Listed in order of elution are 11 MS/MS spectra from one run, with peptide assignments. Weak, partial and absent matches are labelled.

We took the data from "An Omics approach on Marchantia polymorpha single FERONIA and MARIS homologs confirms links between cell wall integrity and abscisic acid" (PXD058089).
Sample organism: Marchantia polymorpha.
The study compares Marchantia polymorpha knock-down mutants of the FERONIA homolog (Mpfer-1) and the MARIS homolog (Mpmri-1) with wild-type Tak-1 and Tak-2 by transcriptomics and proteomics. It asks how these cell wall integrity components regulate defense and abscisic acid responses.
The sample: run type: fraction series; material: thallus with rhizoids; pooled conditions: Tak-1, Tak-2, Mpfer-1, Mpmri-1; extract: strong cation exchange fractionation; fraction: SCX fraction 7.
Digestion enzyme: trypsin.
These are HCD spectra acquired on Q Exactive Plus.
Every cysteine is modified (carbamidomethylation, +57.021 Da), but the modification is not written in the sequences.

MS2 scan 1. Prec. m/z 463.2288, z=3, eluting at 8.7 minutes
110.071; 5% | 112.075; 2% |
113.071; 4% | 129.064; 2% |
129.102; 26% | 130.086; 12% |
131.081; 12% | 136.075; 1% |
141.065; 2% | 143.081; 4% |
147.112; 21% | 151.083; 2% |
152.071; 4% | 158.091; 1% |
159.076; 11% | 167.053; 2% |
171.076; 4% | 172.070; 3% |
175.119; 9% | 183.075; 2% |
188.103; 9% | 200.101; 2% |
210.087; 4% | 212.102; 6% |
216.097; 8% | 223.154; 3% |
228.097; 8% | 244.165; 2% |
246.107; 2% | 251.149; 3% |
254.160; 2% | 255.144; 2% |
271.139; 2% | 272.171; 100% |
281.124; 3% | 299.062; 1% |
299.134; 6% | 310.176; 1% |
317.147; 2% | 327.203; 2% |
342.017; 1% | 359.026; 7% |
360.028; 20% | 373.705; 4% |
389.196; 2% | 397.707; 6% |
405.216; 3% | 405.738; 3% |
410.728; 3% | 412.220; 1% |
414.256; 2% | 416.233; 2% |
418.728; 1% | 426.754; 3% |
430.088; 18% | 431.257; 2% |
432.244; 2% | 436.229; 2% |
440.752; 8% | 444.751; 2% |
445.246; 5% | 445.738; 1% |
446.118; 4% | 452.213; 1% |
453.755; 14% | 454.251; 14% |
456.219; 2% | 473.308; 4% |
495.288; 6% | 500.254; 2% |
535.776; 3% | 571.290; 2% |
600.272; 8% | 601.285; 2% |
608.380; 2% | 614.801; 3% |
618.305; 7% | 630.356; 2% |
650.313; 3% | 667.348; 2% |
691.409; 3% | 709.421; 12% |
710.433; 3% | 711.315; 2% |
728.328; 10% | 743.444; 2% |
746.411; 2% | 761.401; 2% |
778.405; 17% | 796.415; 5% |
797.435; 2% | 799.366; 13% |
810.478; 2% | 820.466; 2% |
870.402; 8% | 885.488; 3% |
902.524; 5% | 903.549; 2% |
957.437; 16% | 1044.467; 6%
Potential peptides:
1. ASSAAQGSPSRDPR isolated at M+1, probability 0.99
Mods: none
Chemical formula: C54H91N21O22
Bonds covered: 7 of 13
What each peak is: 131.08 [a2] | 141.07 [b2-H2O] | 158.09 [y1-NH3] | 159.08 [b2] | 175.12 [y1] | 228.10 [b3-H2O] | 246.11 [b3] | 254.16 [y2-H2O] | 255.14 [y2-NH3] | 271.14 [int. AAQ] | 272.17 [y2] | 299.13 [b4-H2O] | 317.15 [b4] | 436.23 [y8^2+] | 456.22 [int. PSRD] | 500.25 [y9^2+] | 535.78 [y10^2+] | 571.29 [y11^2+] | 614.80 [y12^2+] | 796.42 [y7-H2O]

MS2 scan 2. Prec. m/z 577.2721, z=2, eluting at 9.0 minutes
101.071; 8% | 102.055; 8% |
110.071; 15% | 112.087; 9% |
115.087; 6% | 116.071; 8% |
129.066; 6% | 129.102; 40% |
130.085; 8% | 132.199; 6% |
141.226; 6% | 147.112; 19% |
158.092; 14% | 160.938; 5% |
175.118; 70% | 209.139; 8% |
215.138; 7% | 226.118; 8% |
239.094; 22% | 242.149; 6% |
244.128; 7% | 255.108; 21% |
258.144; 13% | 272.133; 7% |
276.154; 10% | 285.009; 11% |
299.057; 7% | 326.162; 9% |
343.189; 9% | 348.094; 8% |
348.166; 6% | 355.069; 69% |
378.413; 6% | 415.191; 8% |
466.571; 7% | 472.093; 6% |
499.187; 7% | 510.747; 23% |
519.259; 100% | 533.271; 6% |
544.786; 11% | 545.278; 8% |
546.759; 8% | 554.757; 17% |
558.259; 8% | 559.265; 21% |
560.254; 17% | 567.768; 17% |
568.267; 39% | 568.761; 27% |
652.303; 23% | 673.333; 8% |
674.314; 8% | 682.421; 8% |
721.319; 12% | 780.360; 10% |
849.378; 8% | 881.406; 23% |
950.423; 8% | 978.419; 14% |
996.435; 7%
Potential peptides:
1. DRTQGYQER isolated at M+1, probability 0.99
Mods: none
Chemical formula: C46H73N17O18
Bonds covered: 8 of 8
What each peak is: 101.07 [immonium Q] | 102.06 [immonium E] | 112.09 [immonium R-NH3] | 158.09 [y1-NH3] | 175.12 [y1] | 255.11 [b2-NH3] | 272.13 [b2] | 415.19 [y3-NH3] | 510.75 [y8-NH3^2+] | 519.26 [y8^2+] | 558.26 [b5] | 559.27 [b5 M+1] | 567.77 [precursor-H2O^2+] | 568.27 [precursor-H2O^2+ M+1] | 652.30 [y5] | 721.32 [b6] | 780.36 [y6] | 849.38 [b7] | 881.41 [y7] | 950.42 [a8] | 978.42 [b8]

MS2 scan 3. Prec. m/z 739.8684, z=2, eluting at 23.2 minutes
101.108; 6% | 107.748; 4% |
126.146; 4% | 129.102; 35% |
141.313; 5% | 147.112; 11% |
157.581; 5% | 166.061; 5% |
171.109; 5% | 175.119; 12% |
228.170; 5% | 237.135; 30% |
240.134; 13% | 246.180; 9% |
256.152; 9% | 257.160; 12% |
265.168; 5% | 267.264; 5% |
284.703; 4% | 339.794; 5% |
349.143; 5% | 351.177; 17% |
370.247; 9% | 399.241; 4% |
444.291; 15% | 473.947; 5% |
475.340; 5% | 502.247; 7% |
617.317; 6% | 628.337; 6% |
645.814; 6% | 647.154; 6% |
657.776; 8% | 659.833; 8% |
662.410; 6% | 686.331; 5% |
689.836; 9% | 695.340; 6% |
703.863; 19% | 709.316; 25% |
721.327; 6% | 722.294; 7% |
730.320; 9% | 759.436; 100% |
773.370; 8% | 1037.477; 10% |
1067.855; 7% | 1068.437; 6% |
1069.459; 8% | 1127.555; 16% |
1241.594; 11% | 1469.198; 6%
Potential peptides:
1. VHNPSAVSPSPEEK isolated at M+1, probability 0.99
Mods: none
Chemical formula: C63H100N18O23
Bonds covered: 7 of 13
What each peak is: 101.11 [immonium K] | 129.10 [y1-H2O] | 147.11 [y1] | 237.14 [b2] | 351.18 [b3] | 502.25 [y4] | 686.33 [y6] | 689.84 [y13^2+] | 773.37 [y7] | 1127.56 [y11] | 1241.59 [y12]

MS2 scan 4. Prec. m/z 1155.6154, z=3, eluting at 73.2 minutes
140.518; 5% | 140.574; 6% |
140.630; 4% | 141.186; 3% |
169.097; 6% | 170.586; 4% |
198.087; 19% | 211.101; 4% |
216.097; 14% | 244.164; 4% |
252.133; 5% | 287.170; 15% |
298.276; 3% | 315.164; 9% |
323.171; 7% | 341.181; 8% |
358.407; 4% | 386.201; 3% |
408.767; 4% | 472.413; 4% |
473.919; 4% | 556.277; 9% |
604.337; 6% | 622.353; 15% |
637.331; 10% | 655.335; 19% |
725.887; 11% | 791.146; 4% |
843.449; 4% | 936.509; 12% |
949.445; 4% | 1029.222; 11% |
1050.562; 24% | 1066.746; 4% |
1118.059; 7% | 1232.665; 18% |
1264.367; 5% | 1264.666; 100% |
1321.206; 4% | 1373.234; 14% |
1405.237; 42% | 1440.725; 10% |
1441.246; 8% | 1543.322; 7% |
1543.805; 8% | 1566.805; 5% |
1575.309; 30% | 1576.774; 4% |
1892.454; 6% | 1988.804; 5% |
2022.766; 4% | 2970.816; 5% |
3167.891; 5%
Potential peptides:
1. GSAVPATAPALPPVPTKPM(ox)VDSRPPAPTAAPSSSPK isolated at M+1, probability 0.55
What each peak is: 169.10 [int. PA] | 198.09 [b3-H2O] | 216.10 [b3] | 244.16 [y2] | 287.17 [a4] | 315.16 [b4] | 341.18 [int. PATA] | 637.33 [b8-H2O] | 655.34 [b8] | 725.89 [y15^2+] | 936.51 [b11] | 1118.06 [y22^2+] | 1264.67 [y25^2+] | 1321.21 [y26^2+] | 1373.23 [y28-CH4SO^2+] | 1405.24 [y28^2+] | 1543.32 [y32-CH4SO^2+] | 1566.81 [y32-NH3^2+] | 1575.31 [y32^2+]

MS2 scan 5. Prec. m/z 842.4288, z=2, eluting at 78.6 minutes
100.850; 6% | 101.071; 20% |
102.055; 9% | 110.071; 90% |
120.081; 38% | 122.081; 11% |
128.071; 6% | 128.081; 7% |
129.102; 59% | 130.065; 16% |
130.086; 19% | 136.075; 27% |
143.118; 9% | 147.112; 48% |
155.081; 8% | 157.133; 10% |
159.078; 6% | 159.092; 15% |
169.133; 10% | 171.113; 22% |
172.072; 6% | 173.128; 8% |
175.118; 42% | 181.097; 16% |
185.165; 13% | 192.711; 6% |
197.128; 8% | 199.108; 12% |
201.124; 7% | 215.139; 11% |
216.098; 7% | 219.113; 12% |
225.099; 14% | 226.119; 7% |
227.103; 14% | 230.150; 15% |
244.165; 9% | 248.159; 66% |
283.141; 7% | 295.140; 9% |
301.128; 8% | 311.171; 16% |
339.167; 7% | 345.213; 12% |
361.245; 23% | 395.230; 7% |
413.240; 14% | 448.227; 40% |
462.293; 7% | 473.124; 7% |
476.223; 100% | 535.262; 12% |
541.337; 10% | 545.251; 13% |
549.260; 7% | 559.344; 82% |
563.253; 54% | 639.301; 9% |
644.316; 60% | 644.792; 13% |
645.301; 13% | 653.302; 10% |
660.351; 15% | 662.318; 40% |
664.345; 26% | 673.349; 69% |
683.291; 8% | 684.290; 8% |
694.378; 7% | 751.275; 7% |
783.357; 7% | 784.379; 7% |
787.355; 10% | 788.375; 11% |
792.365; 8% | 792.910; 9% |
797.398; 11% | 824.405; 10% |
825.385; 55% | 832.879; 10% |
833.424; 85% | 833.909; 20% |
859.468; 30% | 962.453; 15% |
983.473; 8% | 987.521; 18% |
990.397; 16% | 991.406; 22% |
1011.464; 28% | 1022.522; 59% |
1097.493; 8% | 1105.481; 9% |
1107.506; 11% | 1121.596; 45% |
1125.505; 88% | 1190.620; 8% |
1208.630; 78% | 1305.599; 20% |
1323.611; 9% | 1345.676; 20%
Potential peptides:
1. AN(-nh3)GIHSVYWNPTLTK, probability 0.70
What each peak is: 110.07 [immonium H] | 129.10 [y1-H2O] | 130.09 [y1-NH3] | 136.08 [immonium Y] | 143.12 [int. GI-CO] | 147.11 [y1] | 159.09 [immonium W] | 171.11 [int. GI] | 181.10 [int. PT-H2O] | 197.13 [int. TL-H2O] | 199.11 [int. PT] | 215.14 [int. TL] | 225.10 [int. HS] | 230.15 [y2-H2O] | 248.16 [y2] | 301.13 [int. WN] | 311.17 [a4] | 339.17 [b4] | 361.25 [y3] | 413.24 [int. PTLT] | 448.23 [a5] | 462.29 [y4] | 476.22 [b5] | 535.26 [a6] | 541.34 [y5-H2O] | 545.25 [b6-H2O] | 559.34 [y5] | 563.25 [b6] | 644.32 [b7-H2O] | 645.30 [b7-NH3] | 653.30 [b12-H2O^2+] | 662.32 [b7] | 664.35 [y11-H2O^2+] | 673.35 [y11^2+] | 825.39 [b8] | 833.42 [precursor-H2O^2+] | 833.91 [precursor-NH3^2+] | 859.47 [y7] | 983.47 [a9] | 1011.46 [b9] | 1022.52 [y8] | 1107.51 [b10-H2O] | 1121.60 [y9] | 1125.51 [b10] | 1190.62 [y10-H2O] | 1208.63 [y10] | 1305.60 [b12-H2O] | 1323.61 [b12] | 1345.68 [y11]

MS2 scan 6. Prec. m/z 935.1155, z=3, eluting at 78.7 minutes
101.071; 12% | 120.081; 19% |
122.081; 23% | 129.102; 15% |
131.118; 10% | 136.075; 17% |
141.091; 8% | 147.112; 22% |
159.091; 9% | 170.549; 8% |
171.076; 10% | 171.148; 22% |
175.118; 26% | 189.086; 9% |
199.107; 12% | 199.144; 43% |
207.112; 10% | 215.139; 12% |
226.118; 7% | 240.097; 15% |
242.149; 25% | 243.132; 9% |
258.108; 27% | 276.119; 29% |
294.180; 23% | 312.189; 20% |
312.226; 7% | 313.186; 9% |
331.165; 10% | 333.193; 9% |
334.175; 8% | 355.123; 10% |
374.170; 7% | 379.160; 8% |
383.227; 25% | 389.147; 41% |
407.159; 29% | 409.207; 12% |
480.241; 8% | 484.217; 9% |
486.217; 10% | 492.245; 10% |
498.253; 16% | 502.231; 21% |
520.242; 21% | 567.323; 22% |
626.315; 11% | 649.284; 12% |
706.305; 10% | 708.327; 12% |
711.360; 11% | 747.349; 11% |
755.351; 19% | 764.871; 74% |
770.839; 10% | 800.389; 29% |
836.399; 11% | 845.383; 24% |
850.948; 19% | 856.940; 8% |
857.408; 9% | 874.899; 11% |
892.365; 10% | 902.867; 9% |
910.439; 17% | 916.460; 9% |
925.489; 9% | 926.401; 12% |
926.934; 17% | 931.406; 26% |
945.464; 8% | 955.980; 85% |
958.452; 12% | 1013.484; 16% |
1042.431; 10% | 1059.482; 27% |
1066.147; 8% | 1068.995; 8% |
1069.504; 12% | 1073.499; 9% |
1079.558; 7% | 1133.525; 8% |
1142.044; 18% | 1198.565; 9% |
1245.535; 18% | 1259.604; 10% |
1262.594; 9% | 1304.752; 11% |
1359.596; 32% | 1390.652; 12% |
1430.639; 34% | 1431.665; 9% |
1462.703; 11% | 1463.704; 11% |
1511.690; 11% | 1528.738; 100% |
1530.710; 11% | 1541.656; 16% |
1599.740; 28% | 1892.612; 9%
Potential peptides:
1. TSSMIEQDPTLAPGDSLTLHNSSSWK isolated at M+1, probability 0.99
Mods: none
Chemical formula: C119H188N32O44S
Bonds covered: 15 of 25
What each peak is: 101.07 [immonium Q] | 129.10 [y1-H2O] | 147.11 [y1] | 159.09 [immonium W] | 171.08 [b2-H2O] | 189.09 [b2] | 226.12 [int. APG] | 258.11 [b3-H2O] | 276.12 [b3] | 294.18 [int. PTL-H2O] | 312.19 [int. PTL] | 333.19 [y2] | 374.17 [int. MIE] | 383.23 [int. PTLA] | 389.15 [b4-H2O] | 407.16 [b4] | 486.22 [int. IEQD] | 492.25 [a5] | 502.23 [b5-H2O] | 520.24 [b5] | 649.28 [b6] | 708.33 [y6] | 764.87 [y14^2+] | 800.39 [y15^2+] | 845.38 [y7] | 856.94 [y16^2+] | 892.37 [b8] | 955.98 [y18^2+] | 1013.48 [y19^2+] | 1069.00 [y20-NH3^2+] | 1069.50 [y20-NH3^2+ M+1] | 1133.53 [y21-NH3^2+] | 1142.04 [y21^2+] | 1431.67 [y13] | 1511.69 [y14-NH3] | 1528.74 [y14]

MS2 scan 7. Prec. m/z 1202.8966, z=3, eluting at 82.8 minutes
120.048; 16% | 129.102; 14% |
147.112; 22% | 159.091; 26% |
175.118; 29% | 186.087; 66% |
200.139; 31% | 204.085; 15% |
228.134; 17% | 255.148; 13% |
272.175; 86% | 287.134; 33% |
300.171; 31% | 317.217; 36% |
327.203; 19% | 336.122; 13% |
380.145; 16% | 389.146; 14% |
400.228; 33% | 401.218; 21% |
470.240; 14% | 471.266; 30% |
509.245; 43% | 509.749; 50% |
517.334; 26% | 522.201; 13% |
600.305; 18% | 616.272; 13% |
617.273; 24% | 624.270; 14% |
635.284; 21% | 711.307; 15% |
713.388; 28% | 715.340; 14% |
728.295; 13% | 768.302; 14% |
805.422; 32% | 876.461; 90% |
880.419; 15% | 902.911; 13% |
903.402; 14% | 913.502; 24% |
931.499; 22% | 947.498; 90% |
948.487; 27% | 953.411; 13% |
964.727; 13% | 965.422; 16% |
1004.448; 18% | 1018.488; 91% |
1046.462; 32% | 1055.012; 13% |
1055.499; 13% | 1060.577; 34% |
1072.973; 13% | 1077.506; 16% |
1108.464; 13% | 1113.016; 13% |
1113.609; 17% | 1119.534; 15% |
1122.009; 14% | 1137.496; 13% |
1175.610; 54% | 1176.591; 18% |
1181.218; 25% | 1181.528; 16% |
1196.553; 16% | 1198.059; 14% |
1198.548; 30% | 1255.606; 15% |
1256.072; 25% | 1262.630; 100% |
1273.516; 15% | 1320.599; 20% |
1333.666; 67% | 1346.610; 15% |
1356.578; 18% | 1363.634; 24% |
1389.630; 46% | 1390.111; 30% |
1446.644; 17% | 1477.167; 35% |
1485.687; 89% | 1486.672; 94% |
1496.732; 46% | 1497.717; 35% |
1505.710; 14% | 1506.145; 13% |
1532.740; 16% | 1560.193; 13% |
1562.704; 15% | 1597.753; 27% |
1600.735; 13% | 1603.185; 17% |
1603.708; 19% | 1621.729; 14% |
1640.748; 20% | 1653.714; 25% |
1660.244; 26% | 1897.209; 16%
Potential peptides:
1. GQTPVLNLAGHCDPASGTCATYASDIAACQSLGIK isolated at M+2, probability 0.85
Mods: only the fixed ones
Chemical formula: C150H242N44O53S3
Bonds covered: 15 of 34
What each peak is: 129.10 [y1-H2O] | 147.11 [y1] | 186.09 [b2] | 287.13 [b3] | 317.22 [y3] | 327.20 [int. VLN] | 517.33 [y5] | 805.42 [y7] | 876.46 [y8] | 947.50 [y9] | 1004.45 [b20^2+] | 1046.46 [b21-NH3^2+] | 1060.58 [y10] | 1113.02 [y22-NH3^2+] | 1175.61 [y11] | 1196.55 [precursor-NH3^3+] | 1262.63 [y12] | 1320.60 [b26-H2O^2+] | 1333.67 [y13] | 1346.61 [b13-NH3] | 1363.63 [b13] | 1496.73 [y14] | 1600.74 [b16-H2O]

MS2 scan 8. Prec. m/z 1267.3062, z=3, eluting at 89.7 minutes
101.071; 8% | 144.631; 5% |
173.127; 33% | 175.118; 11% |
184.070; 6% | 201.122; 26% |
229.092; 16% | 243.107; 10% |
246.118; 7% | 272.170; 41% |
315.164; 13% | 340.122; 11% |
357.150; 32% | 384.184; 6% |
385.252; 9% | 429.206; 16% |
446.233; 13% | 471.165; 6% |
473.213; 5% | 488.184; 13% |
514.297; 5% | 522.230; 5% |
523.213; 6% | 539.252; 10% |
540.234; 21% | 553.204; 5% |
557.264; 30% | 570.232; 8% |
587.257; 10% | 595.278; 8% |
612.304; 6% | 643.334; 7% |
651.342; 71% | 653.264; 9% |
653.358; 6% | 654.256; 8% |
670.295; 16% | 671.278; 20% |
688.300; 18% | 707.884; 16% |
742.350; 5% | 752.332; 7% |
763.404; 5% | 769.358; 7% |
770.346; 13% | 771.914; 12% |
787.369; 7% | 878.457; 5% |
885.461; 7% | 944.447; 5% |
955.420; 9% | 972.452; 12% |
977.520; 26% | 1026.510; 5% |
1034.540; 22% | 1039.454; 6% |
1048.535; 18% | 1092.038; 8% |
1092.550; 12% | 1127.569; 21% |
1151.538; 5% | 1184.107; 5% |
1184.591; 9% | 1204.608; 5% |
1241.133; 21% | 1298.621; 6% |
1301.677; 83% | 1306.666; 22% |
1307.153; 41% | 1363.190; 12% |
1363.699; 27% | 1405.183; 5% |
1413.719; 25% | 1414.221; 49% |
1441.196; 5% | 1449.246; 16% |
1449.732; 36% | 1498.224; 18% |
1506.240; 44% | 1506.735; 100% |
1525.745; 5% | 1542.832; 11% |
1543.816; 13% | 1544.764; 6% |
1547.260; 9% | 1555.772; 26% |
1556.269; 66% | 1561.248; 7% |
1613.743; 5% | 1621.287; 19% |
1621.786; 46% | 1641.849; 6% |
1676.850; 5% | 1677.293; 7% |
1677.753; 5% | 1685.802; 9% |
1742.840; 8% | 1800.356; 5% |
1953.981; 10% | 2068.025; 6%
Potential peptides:
1. TLEQDQEAIRTDIAVQ(deam)TGIVMDIARTLGMEDLPR, probability 0.30
2. TLEQDQEAIRTDIAVQTGIVMDIARTLGMEDLPR isolated at M+1, probability 0.25
Either deamidation, or the instrument picked a heavier isotope.
What each peak is for the first candidate: 101.07 [immonium Q] | 175.12 [y1] | 272.17 [y2] | 315.16 [y5^2+] | 385.25 [y3] | 570.23 [b5-NH3] | 587.26 [b5] | 612.30 [y5-NH3] | 742.35 [y6-H2O] | 1092.04 [b20^2+] | 1184.59 [b10] | 1298.62 [b24-NH3^2+] | 1307.15 [b24^2+]

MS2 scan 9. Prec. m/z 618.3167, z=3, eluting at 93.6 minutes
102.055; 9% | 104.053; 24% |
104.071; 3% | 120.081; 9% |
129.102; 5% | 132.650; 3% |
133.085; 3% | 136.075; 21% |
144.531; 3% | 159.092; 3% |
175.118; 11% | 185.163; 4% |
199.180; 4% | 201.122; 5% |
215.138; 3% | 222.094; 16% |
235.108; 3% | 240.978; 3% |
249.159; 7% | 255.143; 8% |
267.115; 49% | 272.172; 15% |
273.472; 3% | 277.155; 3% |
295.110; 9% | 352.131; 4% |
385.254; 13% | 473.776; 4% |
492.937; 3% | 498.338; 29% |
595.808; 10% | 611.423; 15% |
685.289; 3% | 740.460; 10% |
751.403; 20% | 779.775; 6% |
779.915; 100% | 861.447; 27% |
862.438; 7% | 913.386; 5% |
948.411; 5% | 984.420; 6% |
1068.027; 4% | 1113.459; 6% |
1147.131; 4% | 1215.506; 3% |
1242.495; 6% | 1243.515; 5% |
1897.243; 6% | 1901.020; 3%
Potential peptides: unassigned

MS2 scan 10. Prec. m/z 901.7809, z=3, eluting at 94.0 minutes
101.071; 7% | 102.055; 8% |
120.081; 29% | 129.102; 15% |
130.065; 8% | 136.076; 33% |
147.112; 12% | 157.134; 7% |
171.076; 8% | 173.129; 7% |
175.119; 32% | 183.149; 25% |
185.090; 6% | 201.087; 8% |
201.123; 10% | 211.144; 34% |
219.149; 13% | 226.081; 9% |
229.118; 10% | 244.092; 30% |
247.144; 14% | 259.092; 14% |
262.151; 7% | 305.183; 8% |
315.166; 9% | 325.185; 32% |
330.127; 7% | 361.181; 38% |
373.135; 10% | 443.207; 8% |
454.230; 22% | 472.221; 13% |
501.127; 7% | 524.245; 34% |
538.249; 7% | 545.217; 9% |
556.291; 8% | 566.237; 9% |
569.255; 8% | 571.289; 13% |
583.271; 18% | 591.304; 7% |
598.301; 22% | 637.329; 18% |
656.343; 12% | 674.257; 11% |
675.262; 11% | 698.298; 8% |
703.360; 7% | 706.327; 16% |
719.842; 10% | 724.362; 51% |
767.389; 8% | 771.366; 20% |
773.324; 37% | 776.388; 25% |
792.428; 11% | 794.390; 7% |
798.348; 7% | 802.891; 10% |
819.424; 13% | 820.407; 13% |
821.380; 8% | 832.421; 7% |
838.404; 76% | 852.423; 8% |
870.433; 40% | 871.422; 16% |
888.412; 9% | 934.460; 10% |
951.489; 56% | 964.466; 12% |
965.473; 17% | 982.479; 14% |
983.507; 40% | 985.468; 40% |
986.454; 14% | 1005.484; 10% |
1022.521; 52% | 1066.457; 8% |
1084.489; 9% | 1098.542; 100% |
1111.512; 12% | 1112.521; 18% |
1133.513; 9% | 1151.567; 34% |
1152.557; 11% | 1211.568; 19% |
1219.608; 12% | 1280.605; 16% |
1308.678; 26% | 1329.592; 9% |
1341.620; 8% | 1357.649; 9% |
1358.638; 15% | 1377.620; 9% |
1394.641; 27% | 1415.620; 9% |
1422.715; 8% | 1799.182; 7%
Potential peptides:
1. IPPGYQDVLDPLNEEALNSLYGER isolated at M+1, probability 0.99
Mods: none
Chemical formula: C120H184N30O41
Bonds covered: 17 of 23
What each peak is: 101.07 [immonium Q] | 102.06 [immonium E] | 136.08 [immonium Y] | 173.13 [int. SL-CO] | 175.12 [y1] | 183.15 [a2] | 201.09 [int. EA] | 201.12 [int. SL] | 211.14 [b2] | 229.12 [int. LD] | 244.09 [int. QD] | 259.09 [int. EE] | 315.17 [int. LNS] | 325.19 [int. PLN] | 330.13 [int. EEA] | 361.18 [y3] | 373.14 [int. NEE] | 454.23 [int. PLNE] | 524.25 [y4] | 583.27 [int. PLNEE] | 637.33 [y5] | 656.34 [b6] | 724.36 [y6] | 771.37 [b7] | 794.39 [y14-NH3^2+] | 802.89 [y14^2+] | 821.38 [y7-NH3] | 838.40 [y7] | 852.42 [b8-H2O] | 870.43 [b8] | 934.46 [y8-NH3] | 951.49 [y8] | 983.51 [b9] | 1005.48 [y9-NH3] | 1022.52 [y9] | 1098.54 [b10] | 1151.57 [y10] | 1280.61 [y11] | 1308.68 [b12] | 1377.62 [y12-NH3] | 1394.64 [y12] | 1422.72 [b13]

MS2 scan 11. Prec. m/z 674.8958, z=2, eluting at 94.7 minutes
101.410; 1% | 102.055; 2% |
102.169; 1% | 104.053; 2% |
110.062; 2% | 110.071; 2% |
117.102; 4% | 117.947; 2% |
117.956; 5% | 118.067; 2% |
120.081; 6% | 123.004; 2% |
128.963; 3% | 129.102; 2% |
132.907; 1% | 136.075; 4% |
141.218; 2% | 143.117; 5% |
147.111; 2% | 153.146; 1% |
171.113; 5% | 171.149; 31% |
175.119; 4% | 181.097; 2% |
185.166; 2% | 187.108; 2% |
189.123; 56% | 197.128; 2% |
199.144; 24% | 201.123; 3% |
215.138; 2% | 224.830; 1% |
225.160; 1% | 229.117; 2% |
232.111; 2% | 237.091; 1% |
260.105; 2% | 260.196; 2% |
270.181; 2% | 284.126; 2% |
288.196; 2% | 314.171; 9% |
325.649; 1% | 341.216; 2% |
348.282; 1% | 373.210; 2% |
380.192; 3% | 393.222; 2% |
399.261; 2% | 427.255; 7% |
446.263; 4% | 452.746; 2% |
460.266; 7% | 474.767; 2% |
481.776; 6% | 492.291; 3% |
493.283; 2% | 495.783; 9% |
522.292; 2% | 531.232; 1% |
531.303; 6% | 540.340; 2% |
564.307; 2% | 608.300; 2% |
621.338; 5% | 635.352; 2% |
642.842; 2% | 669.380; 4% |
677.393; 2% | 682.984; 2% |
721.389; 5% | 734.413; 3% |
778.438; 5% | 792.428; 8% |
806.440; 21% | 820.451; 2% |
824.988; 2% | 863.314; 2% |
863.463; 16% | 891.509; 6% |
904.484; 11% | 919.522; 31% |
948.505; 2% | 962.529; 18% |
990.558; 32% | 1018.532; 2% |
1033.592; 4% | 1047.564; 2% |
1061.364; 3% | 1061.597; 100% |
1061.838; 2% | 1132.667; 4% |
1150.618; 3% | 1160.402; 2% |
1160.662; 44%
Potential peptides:
1. VVDLIEHIAAVVA, probability 0.99
Mods: none
Chemical formula: C62H105N15O18
Precursor error: +0.6 ppm
Bonds covered: 10 of 12
What each peak is: 102.06 [immonium E] | 110.07 [immonium H] | 171.11 [y2-H2O] | 171.15 [a2] | 189.12 [y2] | 199.14 [b2] | 201.12 [int. DL-CO] | 229.12 [int. DL] | 270.18 [y3-H2O] | 314.17 [b3] | 341.22 [y4-H2O] | 380.19 [int. IEH] | 393.22 [int. HIAA] | 399.26 [a4] | 427.26 [b4] | 460.27 [b8^2+] | 495.78 [b9^2+] | 522.29 [b10-H2O^2+] | 531.30 [b10^2+] | 540.34 [b5] | 669.38 [b6] | 806.44 [b7] | 919.52 [b8] | 990.56 [b9] | 1061.60 [b10] | 1132.67 [a11] | 1160.66 [b11]